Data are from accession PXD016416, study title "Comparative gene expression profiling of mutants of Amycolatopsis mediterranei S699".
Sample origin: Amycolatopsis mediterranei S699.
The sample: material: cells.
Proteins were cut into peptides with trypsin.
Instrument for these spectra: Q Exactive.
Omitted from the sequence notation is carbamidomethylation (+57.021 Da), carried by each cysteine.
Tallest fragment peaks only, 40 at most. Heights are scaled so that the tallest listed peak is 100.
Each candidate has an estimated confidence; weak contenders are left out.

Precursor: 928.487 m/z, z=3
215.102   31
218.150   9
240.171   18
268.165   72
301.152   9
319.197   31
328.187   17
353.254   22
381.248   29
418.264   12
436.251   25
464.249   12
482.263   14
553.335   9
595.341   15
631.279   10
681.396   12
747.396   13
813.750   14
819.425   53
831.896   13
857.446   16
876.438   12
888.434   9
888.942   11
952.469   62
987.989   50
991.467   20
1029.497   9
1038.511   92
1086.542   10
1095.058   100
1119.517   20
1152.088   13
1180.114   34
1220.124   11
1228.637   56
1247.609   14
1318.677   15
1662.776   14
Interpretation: VDLPGILTAGAINTEAKQDENSGAVTAK
Certainty: confident, 99%
PTMs: none
Molecular formula: C118H199N33O44
Explained intensity: 87%
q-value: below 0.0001
Protein: Secreted protein (RAM_03835, A0A9R0NRF1)
Location: 72-99
Species: Amycolatopsis mediterranei
Neutral mass: 2782.439 Da
Residues whose order the peaks leave open: V1-D2, G10-A11, N13-E15, N21-A24, A27-K28
Annotated peaks:
215.102   31 b2
218.150   9 y2
240.171   18 n/a
268.165   72 int LPG
301.152   9 int TAGA
319.197   31 y3
328.187   17 b3
353.254   22 n/a
381.248   29 int LPGI
418.264   12 y4
436.251   25 n/a
464.249   12 b5-H2O
482.263   14 b5
553.335   9 int PGILTA
595.341   15 b6
631.279   10 n/a
681.396   12 n/a
747.396   13 y8
813.750   14 n/a
819.425   53 y25+++
831.896   13 y16++
857.446   16 n/a
876.438   12 y9
888.434   9 y17++
888.942   11 y17++ 13C
952.469   62 y19++
987.989   50 y20++
991.467   20 y10
1029.497   9 y21-H2O++
1038.511   92 y21++
1086.542   10 y22-NH3++
1095.058   100 y22++
1119.517   20 y11
1152.088   13 n/a
1180.114   34 y24++
1220.124   11 y25-NH3++
1228.637   56 y25++
1247.609   14 y12
1318.677   15 y13
1662.776   14 y16